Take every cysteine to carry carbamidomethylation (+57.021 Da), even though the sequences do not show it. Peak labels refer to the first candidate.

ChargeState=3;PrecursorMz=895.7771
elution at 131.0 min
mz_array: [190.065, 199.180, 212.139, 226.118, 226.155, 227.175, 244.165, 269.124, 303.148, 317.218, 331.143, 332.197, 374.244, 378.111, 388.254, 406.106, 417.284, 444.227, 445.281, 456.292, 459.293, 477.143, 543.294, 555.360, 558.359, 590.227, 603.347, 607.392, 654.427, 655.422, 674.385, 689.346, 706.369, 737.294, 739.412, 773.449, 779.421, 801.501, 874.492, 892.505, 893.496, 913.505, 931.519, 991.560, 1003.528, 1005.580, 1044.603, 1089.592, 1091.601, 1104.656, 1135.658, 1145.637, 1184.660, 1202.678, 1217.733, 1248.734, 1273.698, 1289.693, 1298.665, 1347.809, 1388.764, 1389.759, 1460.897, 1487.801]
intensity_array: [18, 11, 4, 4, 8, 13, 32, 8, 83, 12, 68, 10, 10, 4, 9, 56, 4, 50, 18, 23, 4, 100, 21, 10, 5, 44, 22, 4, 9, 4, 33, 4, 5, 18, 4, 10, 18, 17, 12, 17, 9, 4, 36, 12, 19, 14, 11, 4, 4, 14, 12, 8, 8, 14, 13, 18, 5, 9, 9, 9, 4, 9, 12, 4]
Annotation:
  317.22 y3 +GLK
  388.25 y4 +A
  459.29 y5 +A
  603.35 y7 +GS
  674.39 y8 +A
  773.45 y9 +V
  874.49 y10 +T
  931.52 y11 +G
  1044.60 y12 +L
  1145.64 y13 +T
  1202.68 y14 +G
  1273.70 y15 +A
  913.51 y11-H2O
  1184.66 y14-H2O
Likeliest peptide: CDFALFLGASSENAGTLGTVAGSAAGLK (very likely)
Chemical formula: C116H185N31O40S
Calculated monoisotopic mass: 2684.3116 Da
Bonds covered: 12 of 27
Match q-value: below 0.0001
Observed mass: 2684.309 Da

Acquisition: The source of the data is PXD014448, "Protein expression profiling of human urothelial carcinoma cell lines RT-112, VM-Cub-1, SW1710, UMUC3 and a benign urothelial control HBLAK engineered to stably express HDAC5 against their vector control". The sample was prepared from Homo sapiens. Sample details: strain: UM-UC-3; material: cultured cells; genotype: HDAC5 overexpression (lentiviral); health: urothelial carcinoma; medium: DMEM GlutaMAX with 10% fetal calf serum. Proteins were proteolysed with trypsin. Fragmentation by HCD; spectra measured on Q Exactive.